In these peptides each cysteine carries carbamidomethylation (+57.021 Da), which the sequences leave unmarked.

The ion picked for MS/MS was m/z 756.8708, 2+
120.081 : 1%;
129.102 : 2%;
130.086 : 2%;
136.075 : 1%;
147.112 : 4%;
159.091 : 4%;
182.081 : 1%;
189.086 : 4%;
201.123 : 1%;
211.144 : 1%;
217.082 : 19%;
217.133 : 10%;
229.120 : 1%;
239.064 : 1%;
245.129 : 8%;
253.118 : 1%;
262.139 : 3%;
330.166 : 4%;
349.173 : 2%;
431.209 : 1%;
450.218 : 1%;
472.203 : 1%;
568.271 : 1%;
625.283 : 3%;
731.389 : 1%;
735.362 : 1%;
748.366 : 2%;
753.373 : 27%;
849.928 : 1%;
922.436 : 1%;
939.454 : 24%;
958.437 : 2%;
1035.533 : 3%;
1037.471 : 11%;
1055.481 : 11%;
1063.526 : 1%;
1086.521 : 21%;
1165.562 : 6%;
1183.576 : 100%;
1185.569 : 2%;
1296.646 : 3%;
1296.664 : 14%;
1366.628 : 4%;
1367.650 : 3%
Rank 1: not identified
Measured neutral mass: 1511.727 Da

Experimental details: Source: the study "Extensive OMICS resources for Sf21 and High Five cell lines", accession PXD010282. Organisms in this study: Spodoptera frugiperda and Trichoplusia ni. Experimental condition: strain: High Five; material: cells; extract: tryptic peptides, high pH reversed-phase prefractionated; method: MaxQuant Andromeda peak list, HCD FTMS. For digestion, trypsin was used. The software merged each recognised isotope cluster into one peak at charge 1.